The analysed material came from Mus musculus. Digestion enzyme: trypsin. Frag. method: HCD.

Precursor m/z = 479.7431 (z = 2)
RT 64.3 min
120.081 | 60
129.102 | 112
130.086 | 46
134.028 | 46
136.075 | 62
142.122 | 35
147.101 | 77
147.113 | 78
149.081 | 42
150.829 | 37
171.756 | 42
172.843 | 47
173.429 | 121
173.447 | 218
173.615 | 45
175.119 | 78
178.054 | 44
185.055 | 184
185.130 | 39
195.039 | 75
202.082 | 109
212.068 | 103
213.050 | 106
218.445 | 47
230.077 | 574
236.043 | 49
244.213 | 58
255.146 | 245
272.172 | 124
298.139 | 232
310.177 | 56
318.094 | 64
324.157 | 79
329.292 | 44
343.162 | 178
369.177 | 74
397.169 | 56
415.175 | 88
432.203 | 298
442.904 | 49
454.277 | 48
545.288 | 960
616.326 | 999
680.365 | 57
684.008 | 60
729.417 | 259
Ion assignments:
y1 +R 175.12
y2 +P 272.17
y3 +C[+57.0215] 432.20
y4 +I 545.29
y5 +A 616.33
b2 +DN 230.08
b3 +L 343.16
y2-NH3 255.15
y3-NH3 415.18
b2-H2O 212.07
b2-NH3 213.05
b4-NH3 397.17
a2 202.08
internal LA 185.13
Leading candidate: DNLAIC[+57.0215]PR
Reliability: 99%
Modified residues: carbamidomethylation on C6; Monoisotopic mass: 957.4702 Da; Share of listed intensity explained: 61%; Protein's organism: Mus musculus; Observed mass: 957.472 Da